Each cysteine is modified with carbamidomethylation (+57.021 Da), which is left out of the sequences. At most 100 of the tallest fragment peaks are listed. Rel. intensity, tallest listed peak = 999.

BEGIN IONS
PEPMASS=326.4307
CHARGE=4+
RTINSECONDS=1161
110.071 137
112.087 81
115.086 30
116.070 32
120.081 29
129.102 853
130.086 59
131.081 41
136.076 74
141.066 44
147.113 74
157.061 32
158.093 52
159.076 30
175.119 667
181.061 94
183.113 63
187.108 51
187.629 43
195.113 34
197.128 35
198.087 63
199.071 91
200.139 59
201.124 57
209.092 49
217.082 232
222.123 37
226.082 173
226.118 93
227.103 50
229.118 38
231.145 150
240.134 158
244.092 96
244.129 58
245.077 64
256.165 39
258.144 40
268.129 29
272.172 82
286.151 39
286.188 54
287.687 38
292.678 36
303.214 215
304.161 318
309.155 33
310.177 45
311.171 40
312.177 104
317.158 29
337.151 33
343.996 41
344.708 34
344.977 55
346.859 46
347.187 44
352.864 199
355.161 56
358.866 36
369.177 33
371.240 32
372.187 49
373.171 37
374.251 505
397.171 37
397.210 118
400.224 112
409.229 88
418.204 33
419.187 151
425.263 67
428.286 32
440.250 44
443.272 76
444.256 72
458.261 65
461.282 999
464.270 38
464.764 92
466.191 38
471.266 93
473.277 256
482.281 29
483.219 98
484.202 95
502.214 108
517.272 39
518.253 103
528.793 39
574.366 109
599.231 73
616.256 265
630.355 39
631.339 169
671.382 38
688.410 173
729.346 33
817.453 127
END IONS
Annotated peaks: y1 +R at 175.12; y2 +K at 303.21; y3 +A at 374.25; y3++ at 187.63; y4 +S at 461.28; y4++ at 231.15; y5 +L at 574.37; y5++ at 287.69; y6 +N at 688.41; y6++ at 344.71; y7 +E at 817.45; y7++ at 409.23; y8++ +K at 473.28; y9+++ +E at 358.87; y10+++ +D at 397.21; b2 +LD at 229.12; b6 at 729.35; y1-NH3 at 158.09; y2-NH3 at 286.19; y4-H2O at 443.27; y4-NH3 at 444.26; y6-NH3 at 671.38; y7-H2O++ at 400.22; y8-H2O++ at 464.27; y8-NH3++ at 464.76; y9-H2O++ at 528.79; a2 at 201.12; int SA-CO at 131.08; int SA-H2O at 141.07; int SA at 159.08; int AK at 200.14; int DE-CO at 217.08; int EN-H2O at 226.08; int EK-H2O at 240.13; int EN at 244.09; int DE at 245.08; int EK at 258.14; int DEK-H2O at 355.16; int KEN at 372.19; int DEK at 373.17; int DEKE at 502.21; immonium R-NH3 at 112.09
Rank 1: LDEKENLSAKR (near certain, 99%)
Modified residues: none | Chemical formula: C54H95N17O20 | Taxon: Homo sapiens | Order not fixed by the main ion series: none

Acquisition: Sampled organism(s): Homo sapiens. Conditions of this sample: clinical group: histologically normal; time: adult; material: frontal cortex; extract: basic reversed-phase peptide fractionation; method: basic reversed-phase fractionation, LTQ Orbitrap Elite; fraction: 04. For digestion, trypsin was used. These are HCD spectra.